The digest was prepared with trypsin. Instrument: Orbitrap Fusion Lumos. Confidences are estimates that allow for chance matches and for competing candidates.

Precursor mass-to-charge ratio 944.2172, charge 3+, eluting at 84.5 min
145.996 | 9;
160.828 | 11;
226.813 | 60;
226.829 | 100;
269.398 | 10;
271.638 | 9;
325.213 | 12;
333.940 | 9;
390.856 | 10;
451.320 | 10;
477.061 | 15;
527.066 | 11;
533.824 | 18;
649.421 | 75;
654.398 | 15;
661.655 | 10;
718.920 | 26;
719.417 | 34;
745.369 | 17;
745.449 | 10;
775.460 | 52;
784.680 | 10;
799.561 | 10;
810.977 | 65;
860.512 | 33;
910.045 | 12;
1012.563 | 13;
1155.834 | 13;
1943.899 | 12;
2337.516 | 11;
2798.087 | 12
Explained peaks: 451.320 = y1, 649.421 = y3, 325.213 = y3++, 1012.563 = y6, 533.824 = b4++, 654.398 = b6++, 718.920 = b7++, 775.460 = b8++, 810.977 = b9++, 860.512 = b10++, 910.045 = b11++, 719.417 = b7++ M+1
Candidates:
  [TMTpro]-VK[TMTpro]DDLQELAVVESFPTK[TMTpro], 99%
Elemental formula: C110[13C]21H215N23[15N]6O38; Measured neutral mass: 2829.630 Da; Order not fixed by the main ion series: V1-D4, L5-Q6, E12-F14, P15-T16